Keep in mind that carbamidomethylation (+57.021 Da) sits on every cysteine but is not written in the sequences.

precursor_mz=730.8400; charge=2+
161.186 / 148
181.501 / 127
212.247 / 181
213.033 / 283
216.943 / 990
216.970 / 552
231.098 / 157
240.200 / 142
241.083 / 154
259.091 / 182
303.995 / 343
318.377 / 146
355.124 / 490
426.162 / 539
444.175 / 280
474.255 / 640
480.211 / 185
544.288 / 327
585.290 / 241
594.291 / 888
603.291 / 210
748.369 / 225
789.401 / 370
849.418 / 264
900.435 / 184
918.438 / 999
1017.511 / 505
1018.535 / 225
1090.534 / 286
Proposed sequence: EENAVESVEPTEK
Conf.: 0.99
Alternatives: none
Mods: none
Intensity explained: 48%
Backbone bonds with an ion: 6 of 12
Protein match: Uncharacterized protein si:dkey-56m19.5 (si:dkey-56m19.5, A0ACD6B7M3)
Protein positions: 22-34
Neutral mass: 1459.665 Da
What each peak is: y4 at 474.255 | y5 at 603.291 | y7 at 789.401 | y8 at 918.438 | y9 at 1017.511 | b2 at 259.091 | b4 at 444.175 | y5-H2O at 585.290 | y8-H2O at 900.435 | b2-H2O at 241.083 | b3-H2O at 355.124 | b4-H2O at 426.162 | a2 at 231.098

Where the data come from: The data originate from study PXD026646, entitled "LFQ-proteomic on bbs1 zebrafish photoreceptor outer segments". Sample: Danio rerio. Experimental condition: material: photoreceptor outer segments (retina); genotype: bbs1 knockout; time: adult, 5 months; extract: sucrose gradient enriched outer segments. The digestion used trypsin. Note that the data were acquired on Q Exactive HF with HCD fragmentation.